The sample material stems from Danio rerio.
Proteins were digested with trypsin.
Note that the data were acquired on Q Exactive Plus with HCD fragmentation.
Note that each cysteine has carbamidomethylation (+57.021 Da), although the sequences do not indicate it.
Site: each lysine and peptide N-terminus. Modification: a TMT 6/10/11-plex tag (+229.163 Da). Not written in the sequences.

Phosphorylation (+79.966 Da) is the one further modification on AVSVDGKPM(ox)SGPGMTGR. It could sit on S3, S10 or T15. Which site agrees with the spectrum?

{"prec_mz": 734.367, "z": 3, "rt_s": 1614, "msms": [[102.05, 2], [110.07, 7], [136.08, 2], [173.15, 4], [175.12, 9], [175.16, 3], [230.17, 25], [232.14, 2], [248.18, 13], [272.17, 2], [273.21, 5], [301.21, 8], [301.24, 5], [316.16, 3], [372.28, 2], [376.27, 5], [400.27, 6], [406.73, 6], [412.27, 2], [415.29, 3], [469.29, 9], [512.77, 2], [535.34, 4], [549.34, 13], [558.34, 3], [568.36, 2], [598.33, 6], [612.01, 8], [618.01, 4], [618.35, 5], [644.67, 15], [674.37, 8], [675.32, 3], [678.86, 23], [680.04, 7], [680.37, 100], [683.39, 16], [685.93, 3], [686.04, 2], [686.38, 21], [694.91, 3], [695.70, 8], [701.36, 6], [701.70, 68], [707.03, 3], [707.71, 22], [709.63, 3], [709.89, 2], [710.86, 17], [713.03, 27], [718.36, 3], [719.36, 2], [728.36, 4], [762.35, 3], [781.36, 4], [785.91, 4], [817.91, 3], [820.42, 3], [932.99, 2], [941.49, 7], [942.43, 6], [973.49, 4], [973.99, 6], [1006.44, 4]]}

The observation of b7^2 at 598.33, y12^2 at 710.86 and y10 at 1006.44 is consistent with S3 and inconsistent with S10. The assignment to S3 agrees with b7^2 at 598.33, y12^2 at 710.86 and y10 at 1006.44, while the assignment to T15 does not. The modification lies on S3, hence AVS(ph)VDGKPM(ox)SGPGMTGR.

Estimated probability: 0.99
Interpreted peaks: {"y1": 175.12, "y2": 232.14, "y7": 675.32, "y8": 762.35, "y10": 1006.44, "y12^2": 710.86, "y14^2": 817.91, "b1": 301.21, "b2": 400.27, "b5": 781.36, "b7^2": 598.33, "y3-17": 316.16, "y12-64^2": 678.86, "y14-64^2": 785.91, "y16-17^2": 942.43, "b3-98": 469.29, "b4-98": 568.36, "b5-98": 683.39, "b7-98^2": 549.34, "a1": 273.21, "a2": 372.28, "prec-98^3": 701.70, "prec-64^3": 713.03, "prec-18^3": 728.36, "whole tag": 230.17}